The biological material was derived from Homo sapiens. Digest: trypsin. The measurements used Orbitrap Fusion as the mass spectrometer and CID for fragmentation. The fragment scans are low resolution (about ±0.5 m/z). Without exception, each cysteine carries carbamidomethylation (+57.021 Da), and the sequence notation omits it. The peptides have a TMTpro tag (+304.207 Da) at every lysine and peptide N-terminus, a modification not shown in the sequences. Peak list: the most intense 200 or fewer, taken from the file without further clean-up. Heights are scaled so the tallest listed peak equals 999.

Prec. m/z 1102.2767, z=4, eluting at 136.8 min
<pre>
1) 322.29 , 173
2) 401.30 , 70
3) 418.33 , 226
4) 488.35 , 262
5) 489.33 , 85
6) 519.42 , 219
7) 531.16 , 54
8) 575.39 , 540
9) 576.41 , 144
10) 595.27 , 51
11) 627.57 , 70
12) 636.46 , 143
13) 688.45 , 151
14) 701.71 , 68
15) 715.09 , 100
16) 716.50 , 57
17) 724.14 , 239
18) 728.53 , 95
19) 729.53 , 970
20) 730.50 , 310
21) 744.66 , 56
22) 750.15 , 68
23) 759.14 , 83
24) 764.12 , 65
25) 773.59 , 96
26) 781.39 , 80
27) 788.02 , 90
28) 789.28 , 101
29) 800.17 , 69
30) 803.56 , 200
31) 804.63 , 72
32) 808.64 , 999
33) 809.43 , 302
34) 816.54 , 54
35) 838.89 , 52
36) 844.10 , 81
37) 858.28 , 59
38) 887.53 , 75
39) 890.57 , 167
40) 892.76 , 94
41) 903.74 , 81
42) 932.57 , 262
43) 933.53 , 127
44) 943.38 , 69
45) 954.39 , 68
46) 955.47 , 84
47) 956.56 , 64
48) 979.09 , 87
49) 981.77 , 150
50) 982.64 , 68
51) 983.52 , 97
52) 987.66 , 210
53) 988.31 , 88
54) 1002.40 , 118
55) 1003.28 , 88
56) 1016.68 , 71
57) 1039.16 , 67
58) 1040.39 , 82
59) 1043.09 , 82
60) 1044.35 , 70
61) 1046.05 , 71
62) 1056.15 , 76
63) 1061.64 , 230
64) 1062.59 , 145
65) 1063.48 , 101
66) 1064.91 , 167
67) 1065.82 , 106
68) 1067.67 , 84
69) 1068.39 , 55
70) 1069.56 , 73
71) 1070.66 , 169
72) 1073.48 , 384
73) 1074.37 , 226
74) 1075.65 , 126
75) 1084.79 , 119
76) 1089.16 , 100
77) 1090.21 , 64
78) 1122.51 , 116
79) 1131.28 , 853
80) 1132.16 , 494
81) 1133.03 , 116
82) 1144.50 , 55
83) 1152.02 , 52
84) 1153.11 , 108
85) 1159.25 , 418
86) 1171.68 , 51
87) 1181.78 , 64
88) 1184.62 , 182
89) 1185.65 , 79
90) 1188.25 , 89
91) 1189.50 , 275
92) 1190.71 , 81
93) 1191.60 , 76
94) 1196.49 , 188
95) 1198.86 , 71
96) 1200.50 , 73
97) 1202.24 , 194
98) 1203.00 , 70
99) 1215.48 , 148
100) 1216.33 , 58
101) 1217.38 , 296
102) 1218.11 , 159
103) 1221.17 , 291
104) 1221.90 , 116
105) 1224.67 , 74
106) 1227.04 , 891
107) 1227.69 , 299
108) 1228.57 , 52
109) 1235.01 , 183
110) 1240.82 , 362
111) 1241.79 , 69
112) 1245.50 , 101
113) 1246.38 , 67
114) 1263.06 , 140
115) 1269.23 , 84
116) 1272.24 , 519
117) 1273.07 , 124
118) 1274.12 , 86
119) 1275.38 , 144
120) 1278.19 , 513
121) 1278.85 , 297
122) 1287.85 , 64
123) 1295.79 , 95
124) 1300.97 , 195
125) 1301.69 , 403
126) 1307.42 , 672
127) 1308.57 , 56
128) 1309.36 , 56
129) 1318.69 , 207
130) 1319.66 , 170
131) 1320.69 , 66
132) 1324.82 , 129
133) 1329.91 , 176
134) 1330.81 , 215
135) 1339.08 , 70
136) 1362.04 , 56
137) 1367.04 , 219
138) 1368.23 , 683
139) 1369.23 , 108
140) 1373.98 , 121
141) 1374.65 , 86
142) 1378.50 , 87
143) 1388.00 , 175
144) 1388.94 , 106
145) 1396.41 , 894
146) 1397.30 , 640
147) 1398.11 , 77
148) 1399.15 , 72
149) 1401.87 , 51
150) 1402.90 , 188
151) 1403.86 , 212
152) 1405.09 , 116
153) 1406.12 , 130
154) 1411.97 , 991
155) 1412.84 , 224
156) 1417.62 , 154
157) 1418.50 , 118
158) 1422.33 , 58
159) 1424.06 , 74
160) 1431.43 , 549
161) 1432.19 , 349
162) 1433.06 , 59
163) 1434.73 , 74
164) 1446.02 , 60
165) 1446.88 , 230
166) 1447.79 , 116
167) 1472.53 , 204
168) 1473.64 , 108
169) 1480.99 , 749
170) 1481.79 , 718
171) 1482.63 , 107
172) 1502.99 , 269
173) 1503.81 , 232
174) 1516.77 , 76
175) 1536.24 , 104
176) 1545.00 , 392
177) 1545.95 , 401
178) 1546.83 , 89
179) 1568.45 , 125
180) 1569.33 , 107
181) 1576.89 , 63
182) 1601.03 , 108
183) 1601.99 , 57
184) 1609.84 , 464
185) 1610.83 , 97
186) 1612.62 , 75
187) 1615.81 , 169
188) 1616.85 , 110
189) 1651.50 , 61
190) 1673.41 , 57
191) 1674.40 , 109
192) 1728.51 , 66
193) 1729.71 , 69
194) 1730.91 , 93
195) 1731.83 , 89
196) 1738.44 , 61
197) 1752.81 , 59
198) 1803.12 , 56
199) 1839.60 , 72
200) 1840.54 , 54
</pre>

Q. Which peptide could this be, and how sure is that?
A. LTPLPEDNSMNVDQDGDPSDRMEVQEQEEDISSLIR
Est. probability: 99%

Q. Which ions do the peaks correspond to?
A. 401.30 y3, 418.33 b1, 488.35 y4, 489.33 y4 isotope, 519.42 b2, 575.39 y5, 576.41 y5 isotope, 688.45 y6, 724.14 y12(2+), 729.53 b4, 730.50 b4 isotope, 773.59 y13(2+), 803.56 y7, 804.63 y7 isotope, 808.64 b5-H2O or b12(2+), 932.57 y8, 933.53 y8 isotope, 1061.64 y9, 1062.59 y9 isotope, 1070.66 b7, 1131.28 y19(2+), 1171.68 y10-H2O, 1184.62 b8, 1185.65 b8 isotope, 1189.50 y10, 1217.38 y21(2+), 1318.69 y11, 1319.66 y11 isotope, 1396.41 y24(2+), 1402.90 b10, 1431.43 b23(2+), 1446.88 y12, 1447.79 y12 isotope, 1480.99 b24(2+), 1502.99 y26(2+), 1516.77 b11, 1545.00 b25(2+), 1568.45 y27(2+), 1615.81 b12, 1616.85 b12 isotope, 1673.41 b27(2+), 1730.91 b13, 1731.83 b13 isotope, 1839.60 y32(2+)